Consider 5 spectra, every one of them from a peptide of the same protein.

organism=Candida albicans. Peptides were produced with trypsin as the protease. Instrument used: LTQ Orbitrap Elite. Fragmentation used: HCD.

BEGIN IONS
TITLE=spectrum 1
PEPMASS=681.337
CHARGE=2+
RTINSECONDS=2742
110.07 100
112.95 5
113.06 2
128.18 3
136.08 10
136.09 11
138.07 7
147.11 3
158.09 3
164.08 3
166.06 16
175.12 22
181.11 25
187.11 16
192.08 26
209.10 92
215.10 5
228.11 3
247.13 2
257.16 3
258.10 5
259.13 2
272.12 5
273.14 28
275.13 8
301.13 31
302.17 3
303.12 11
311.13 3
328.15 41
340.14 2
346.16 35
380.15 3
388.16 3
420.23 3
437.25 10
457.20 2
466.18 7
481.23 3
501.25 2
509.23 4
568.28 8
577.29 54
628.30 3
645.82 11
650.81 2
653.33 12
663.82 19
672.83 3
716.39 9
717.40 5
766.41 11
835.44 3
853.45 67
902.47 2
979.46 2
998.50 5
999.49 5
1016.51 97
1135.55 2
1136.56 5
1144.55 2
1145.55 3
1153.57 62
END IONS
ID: AHHYSLSEYVR
Match probability: 99%
Lower-ranked matches: nothing close
Explained peaks: 110.07 [immonium H], 136.08 [immonium Y], 158.09 [y1-NH3], 175.12 [y1], 181.11 [a2], 209.10 [b2], 247.13 [int HH-CO], 257.16 [y2-NH3], 273.14 [int HY-CO], 275.13 [int HH], 301.13 [int HY], 328.15 [b3-H2O], 346.16 [b3], 380.15 [int SEY], 388.16 [int HYS], 420.23 [y3-NH3], 437.25 [y3], 481.23 [a4], 501.25 [int HYSL], 509.23 [b4], 568.28 [y9-H2O^2+], 577.29 [y9^2+], 645.82 [y10^2+], 653.33 [y5], 672.83 [precursor-NH3^2+], 766.41 [y6], 835.44 [y7-H2O], 853.45 [y7], 998.50 [y8-H2O], 999.49 [y8-NH3], 1016.51 [y8], 1153.57 [y9]

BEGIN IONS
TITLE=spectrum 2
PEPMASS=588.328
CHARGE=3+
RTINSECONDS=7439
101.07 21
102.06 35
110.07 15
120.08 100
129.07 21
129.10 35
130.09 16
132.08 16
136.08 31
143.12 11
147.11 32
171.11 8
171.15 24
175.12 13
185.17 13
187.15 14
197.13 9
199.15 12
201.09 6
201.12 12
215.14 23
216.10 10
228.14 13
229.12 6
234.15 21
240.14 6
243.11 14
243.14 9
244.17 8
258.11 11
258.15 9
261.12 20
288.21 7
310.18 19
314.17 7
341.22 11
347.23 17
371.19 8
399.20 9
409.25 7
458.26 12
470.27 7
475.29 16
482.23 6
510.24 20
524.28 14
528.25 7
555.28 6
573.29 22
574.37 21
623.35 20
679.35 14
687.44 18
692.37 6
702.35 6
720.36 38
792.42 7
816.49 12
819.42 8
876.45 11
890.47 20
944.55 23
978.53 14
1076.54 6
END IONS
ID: KESLDFVGAELVQLSK
Match probability: 99%
Lower-ranked matches: nothing close
Explained peaks: 101.07 [immonium Q], 102.06 [immonium E], 120.08 [immonium F], 129.10 [y1-H2O], 130.09 [y1-NH3], 147.11 [y1], 228.14 [int VGA], 234.15 [y2], 240.14 [b2-H2O], 258.11 [int GAE], 258.15 [b2], 314.17 [int AEL], 341.22 [int LVQ], 347.23 [y3], 371.19 [int GAEL], 458.26 [b4], 470.27 [int ELVQ], 475.29 [y4], 555.28 [b5-H2O], 573.29 [b5], 574.37 [y5], 687.44 [y6], 692.37 [a6], 702.35 [b6-H2O], 720.36 [b6], 816.49 [y7], 819.42 [b7], 876.45 [b8], 944.55 [y9], 1076.54 [b10]

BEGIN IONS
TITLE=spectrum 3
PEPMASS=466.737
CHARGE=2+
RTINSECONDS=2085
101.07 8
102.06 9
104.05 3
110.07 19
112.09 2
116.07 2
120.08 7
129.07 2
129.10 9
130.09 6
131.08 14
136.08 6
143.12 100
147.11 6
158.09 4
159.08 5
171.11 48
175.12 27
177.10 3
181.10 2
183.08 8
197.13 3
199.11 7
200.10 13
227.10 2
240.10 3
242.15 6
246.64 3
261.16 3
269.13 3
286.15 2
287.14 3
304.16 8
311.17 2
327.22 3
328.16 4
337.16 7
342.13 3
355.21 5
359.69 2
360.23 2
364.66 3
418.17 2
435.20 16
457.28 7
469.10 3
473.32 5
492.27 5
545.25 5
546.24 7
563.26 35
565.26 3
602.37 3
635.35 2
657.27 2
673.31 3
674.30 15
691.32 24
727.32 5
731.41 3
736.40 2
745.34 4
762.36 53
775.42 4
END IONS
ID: GLAQQMER
Match probability: 99%
Lower-ranked matches: nothing close
Explained peaks: 101.07 [immonium Q], 102.06 [immonium E], 104.05 [immonium M], 112.09 [immonium R-NH3], 143.12 [a2], 158.09 [y1-NH3], 171.11 [b2], 175.12 [y1], 200.10 [int AQ], 242.15 [b3], 286.15 [y2-H2O], 287.14 [y2-NH3], 304.16 [y2], 328.16 [int AQQ], 337.16 [y5-H2O^2+], 418.17 [y3-NH3], 435.20 [y3], 545.25 [y4-H2O], 546.24 [y4-NH3], 563.26 [y4], 673.31 [y5-H2O], 674.30 [y5-NH3], 691.32 [y5], 745.34 [y6-NH3], 762.36 [y6]

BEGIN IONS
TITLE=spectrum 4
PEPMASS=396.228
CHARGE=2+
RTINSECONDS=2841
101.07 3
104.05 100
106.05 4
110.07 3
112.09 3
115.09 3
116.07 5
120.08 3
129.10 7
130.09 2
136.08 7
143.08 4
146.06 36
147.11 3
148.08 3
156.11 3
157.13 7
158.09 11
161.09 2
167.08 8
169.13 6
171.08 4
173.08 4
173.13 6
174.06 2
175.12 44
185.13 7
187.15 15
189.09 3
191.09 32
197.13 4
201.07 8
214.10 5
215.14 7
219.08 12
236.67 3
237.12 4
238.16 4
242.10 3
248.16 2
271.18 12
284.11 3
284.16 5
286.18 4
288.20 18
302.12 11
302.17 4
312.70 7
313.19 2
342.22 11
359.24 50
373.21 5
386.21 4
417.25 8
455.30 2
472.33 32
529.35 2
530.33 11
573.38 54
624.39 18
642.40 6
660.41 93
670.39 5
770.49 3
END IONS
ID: MSTIALR
Match probability: 99%
Lower-ranked matches: nothing close
Explained peaks: 104.05 [immonium M], 112.09 [immonium R-NH3], 157.13 [int IA-CO], 158.09 [y1-NH3], 161.09 [int ST-CO], 171.08 [int ST-H2O], 175.12 [y1], 185.13 [int IA], 187.15 [int TI-CO], 189.09 [int ST], 191.09 [a2], 197.13 [int TI-H2O], 201.07 [b2-H2O], 215.14 [int TI], 219.08 [b2], 236.67 [y4^2+], 271.18 [y2-NH3], 284.16 [int STI-H2O], 286.18 [int TIA], 288.20 [y2], 302.12 [b3-H2O], 302.17 [int STI], 342.22 [y3-NH3], 359.24 [y3], 373.21 [int STIA], 455.30 [y4-NH3], 472.33 [y4], 573.38 [y5], 642.40 [y6-H2O], 660.41 [y6]

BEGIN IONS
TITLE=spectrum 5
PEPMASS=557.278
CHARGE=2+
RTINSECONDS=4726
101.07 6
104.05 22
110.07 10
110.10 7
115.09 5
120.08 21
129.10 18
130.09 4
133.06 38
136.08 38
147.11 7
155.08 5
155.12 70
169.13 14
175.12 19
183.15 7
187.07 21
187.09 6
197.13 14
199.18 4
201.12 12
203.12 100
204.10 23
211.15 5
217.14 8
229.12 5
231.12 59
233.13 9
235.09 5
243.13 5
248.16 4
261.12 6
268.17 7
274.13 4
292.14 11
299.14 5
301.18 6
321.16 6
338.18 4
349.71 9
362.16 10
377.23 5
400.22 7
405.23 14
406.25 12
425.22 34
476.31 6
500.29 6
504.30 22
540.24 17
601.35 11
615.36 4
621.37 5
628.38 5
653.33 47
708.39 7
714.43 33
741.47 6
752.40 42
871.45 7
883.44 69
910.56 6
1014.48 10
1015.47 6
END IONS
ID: VMMVLDSYR
Match probability: 99%
Lower-ranked matches: nothing close
Explained peaks: 104.05 [immonium M], 136.08 [immonium Y], 175.12 [y1], 201.12 [int LD-CO], 203.12 [a2], 229.12 [int LD], 231.12 [b2], 321.16 [y2-NH3], 338.18 [y2], 362.16 [b3], 425.22 [y3], 540.24 [y4], 653.33 [y5], 752.40 [y6], 883.44 [y7], 1014.48 [y8]

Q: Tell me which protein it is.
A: Acyl-coenzyme A oxidase (POX1-3, Q5AJD9).

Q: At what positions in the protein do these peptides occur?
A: GLAQQMER (50-57), VMMVLDSYR (301-309), MSTIALR (314-320), KESLDFVGAELVQLSK (540-555), AHHYSLSEYVR (558-568).

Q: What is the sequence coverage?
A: Residue count: 51 covered of 709 total (7%).